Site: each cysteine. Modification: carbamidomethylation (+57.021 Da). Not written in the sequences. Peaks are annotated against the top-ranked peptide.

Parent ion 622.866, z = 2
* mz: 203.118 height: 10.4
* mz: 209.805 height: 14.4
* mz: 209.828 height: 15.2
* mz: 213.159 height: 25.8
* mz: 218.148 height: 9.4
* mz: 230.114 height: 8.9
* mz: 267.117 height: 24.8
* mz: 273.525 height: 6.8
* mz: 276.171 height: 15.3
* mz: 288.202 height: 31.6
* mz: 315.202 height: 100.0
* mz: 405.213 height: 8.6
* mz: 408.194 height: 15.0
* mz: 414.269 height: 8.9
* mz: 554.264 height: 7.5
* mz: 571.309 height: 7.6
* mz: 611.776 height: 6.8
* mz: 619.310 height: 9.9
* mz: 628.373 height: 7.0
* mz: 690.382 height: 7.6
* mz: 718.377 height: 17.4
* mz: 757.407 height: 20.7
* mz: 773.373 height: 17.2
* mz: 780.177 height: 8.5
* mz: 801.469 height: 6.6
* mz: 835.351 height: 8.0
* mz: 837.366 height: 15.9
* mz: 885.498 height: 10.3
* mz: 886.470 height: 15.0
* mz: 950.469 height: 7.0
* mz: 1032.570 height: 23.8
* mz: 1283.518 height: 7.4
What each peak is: 218.148 -> y2; 315.202 -> y3; 414.269 -> y4; 757.407 -> y7; 885.498 -> y8; 1032.570 -> y9; 213.159 -> b2; 276.171 -> internal-FK; 405.213 -> internal-FKE
First choice: LVFKEDVVPAK
How sure: very high
PTMs: none
Chemical formula: C59H97N13O16
Theoretical neutral mass: 1243.7176 Da
Source protein: NAD(P)H-quinone oxidoreductase subunit 1 (ndhA, Q8KX60)
Location: 83-93
Order not fixed by the main ion series: L1-V2, E5-V7, A10-K11

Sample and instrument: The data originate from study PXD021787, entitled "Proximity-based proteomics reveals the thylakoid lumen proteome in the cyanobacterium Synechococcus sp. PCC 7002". The study's record names Synechococcus sp. and Picosynechococcus sp. PCC 7002. Recorded for this sample: strain: PCC 7002; material: cells; medium: A+ medium, 37 °C, continuous light; treatment: biotin-phenol 2.5 mM 30 min then H2O2 10 mM 1 min (APEX2 labelling); extract: streptavidin enrichment of biotinylated proteins, on-bead trypsin digest. The proteins had been digested by trypsin. The instrument was Q Exactive HF-X. These are deconvoluted peaks, so an ion of higher charge, the precursor included, can appear at its 1+ m/z.